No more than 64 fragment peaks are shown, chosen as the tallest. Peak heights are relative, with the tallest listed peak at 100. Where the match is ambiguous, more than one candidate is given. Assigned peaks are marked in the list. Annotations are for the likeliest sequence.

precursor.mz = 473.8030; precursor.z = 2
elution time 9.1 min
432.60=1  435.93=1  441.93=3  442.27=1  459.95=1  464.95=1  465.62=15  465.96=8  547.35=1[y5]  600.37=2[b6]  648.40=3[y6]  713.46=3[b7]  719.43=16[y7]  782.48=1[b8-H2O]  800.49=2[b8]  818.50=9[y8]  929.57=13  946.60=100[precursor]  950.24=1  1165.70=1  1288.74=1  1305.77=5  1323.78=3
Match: KVATTVISK 99%
Formula: C42H79N11O13
Theoretical neutral mass: 945.5859 Da
Intensity explained: 71%
Cleavages seen: 7 of 8
Protein match: Plasma protease C1 inhibitor (SERPING1, P05155)
Precursor neutral mass: 945.591 Da

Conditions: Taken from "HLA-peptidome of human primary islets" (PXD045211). organism=Homo sapiens. Recorded for this sample: material: pancreatic islets; clinical group: non-diabetic donor; treatment: none (untreated); extract: HLA class I-bound peptides (W6/32 immunoprecipitation). Measurement was carried out with no protease digestion. What were the spectra measured on? timsTOF SCP.